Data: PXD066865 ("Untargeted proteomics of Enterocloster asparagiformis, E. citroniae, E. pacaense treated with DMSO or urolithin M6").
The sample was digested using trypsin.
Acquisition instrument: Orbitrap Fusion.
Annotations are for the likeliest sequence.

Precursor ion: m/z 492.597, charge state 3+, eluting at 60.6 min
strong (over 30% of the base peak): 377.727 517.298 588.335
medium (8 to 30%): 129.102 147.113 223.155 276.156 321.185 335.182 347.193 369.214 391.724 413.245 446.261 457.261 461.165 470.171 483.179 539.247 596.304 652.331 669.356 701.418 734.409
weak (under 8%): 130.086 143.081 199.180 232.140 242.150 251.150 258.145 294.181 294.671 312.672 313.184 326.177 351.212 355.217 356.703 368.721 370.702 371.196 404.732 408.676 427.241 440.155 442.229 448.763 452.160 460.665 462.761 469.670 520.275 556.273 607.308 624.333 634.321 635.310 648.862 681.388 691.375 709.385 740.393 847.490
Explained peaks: 147.113 (y1), 276.156 (y2), 347.193 (y3), 446.261 (y4), 517.298 (y5), 588.335 (y6), 294.671 (y6++), 701.418 (y7), 351.212 (y7++), 129.102 (y1-H2O), 130.086 (y1-NH3), 258.145 (y2-H2O), 242.150 (int. AAV)
Peptide: [Acetyl]-M[Oxidation]NKTELIAAVAEK, 95%
PTMs: acetylation on the N-terminus and oxidation on M1
Formula: C63H110N16O22S
Order not shown by the fragments: M1-L6
Likely co-fragmented peptide: HIITPEFK, 2+, precursor 492.78. Ions: 251.150 (b2), 294.181 (y2), 520.275 (y4), 691.375 (b6), 734.409 (y6), 847.490 (y7)